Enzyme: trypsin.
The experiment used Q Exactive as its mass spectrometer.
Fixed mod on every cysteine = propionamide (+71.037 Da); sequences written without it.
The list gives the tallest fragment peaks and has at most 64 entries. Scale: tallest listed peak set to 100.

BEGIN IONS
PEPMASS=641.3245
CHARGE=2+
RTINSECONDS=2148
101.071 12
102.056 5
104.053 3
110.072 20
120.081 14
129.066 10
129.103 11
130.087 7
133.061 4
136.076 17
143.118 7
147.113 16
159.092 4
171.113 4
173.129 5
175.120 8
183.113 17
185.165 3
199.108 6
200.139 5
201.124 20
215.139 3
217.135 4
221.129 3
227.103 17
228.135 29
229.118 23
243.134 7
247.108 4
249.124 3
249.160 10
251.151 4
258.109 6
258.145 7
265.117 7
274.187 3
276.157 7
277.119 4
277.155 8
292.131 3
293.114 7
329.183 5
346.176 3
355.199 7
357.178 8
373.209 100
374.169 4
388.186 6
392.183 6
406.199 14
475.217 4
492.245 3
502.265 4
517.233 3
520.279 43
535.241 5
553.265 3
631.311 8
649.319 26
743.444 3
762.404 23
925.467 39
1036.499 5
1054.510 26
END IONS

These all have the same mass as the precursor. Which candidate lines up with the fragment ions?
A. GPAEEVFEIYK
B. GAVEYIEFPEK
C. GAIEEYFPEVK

B

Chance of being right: 99%
Peak assignments: 101.071 a2 | 102.056 immonium E | 120.081 immonium F | 129.066 b2 | 129.103 y1-H2O | 130.087 y1-NH3 | 136.076 immonium Y | 143.118 int AV-CO | 147.113 y1 | 171.113 int AV | 199.108 int PE-CO | 200.139 a3 | 201.124 int VE-CO | 215.139 int IE-CO | 227.103 int PE | 228.135 b3 | 229.118 int VE | 243.134 int IE | 249.124 int EF-CO | 249.160 int YI-CO | 258.145 y2-H2O | 265.117 int EY-CO | 276.157 y2 | 277.119 int EF | 277.155 int YI | 293.114 int EY | 329.183 a4 | 355.199 y3-H2O | 357.178 b4 | 373.209 y3 | 374.169 int EFP | 388.186 int EYI-H2O | 392.183 int VEY | 406.199 int EYI | 502.265 y4-H2O | 520.279 y4 | 535.241 int EYIE | 553.265 int YIEF | 631.311 y5-H2O | 649.319 y5 | 762.404 y6 | 925.467 y7 | 1036.499 y8-H2O | 1054.510 y8